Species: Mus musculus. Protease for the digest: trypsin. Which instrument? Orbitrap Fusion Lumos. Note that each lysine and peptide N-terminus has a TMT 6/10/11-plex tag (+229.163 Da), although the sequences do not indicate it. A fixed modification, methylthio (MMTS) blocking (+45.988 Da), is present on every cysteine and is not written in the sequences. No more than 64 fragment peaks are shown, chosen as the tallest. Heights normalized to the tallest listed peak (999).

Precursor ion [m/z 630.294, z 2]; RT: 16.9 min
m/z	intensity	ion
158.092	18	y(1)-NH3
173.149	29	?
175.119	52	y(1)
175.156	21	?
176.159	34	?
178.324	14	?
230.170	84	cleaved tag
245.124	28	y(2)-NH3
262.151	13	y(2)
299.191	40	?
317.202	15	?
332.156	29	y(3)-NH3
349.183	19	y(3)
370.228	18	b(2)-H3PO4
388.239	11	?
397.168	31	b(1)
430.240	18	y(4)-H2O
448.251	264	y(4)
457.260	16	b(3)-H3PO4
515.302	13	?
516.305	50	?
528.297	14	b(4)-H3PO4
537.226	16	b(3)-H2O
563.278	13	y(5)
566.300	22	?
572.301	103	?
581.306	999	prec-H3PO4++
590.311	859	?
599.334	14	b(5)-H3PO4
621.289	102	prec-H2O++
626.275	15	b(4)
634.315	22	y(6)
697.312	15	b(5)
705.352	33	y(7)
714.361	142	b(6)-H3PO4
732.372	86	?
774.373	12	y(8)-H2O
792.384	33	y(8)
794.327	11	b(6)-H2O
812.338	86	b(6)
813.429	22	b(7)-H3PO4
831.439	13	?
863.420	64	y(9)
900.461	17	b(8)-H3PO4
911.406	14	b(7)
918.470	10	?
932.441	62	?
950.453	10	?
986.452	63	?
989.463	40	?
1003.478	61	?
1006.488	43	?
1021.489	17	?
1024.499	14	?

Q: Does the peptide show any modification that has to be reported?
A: Yes; phosphorylation on S1.

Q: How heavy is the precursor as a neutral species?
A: The expression (m/z − 1.00728) × 2 evaluates to 1258.573 Da.

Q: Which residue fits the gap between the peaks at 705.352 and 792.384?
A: A residue mass of 87.032, that of serine (S), matches the observed gap of 87.032.

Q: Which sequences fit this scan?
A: {"S(+79.97)ASAADVSSR": "98%"}

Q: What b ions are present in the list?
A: b1, b4, b5, b6 and b7.